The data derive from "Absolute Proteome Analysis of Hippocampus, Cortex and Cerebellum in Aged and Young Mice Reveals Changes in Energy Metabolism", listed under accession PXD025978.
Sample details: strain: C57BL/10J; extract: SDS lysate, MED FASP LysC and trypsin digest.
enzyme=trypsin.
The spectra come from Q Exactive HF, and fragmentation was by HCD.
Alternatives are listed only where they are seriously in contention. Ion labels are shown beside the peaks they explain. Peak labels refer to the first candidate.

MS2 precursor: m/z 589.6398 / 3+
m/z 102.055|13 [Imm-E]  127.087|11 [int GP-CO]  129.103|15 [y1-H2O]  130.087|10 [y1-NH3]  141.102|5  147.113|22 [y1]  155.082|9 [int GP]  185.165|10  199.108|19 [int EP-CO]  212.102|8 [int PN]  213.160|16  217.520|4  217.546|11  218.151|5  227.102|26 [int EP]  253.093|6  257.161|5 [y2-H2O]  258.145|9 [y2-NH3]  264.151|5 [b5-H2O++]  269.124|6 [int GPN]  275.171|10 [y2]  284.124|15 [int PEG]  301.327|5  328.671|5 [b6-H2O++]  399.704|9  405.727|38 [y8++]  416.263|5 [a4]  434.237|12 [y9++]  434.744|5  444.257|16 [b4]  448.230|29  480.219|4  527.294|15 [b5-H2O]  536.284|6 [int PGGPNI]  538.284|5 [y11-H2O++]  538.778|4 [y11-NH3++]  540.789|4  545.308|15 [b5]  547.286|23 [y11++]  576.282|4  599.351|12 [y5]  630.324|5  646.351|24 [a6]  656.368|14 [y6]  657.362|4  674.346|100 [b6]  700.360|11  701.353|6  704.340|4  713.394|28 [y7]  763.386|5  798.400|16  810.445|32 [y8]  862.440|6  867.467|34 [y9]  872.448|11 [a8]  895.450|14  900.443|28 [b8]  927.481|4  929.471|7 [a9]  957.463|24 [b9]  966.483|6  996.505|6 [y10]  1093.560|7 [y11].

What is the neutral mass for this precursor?
1765.898 Da, the result of (m/z minus 1.00728) times 3.

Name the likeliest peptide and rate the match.
RSSITEPEGPGGPNIQK
Est. probability: 99%

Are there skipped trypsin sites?
Missed cleavages: 1; C-terminal to R1.

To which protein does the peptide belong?
Apoptosis-stimulating of p53 protein 1 (Ppp1r13b, Q62415), residues 706 to 722.

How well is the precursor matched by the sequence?
The error is +1.0 ppm relative to the theoretical m/z of 589.6392.

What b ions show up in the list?
b4, b5, b6, b8 and b9.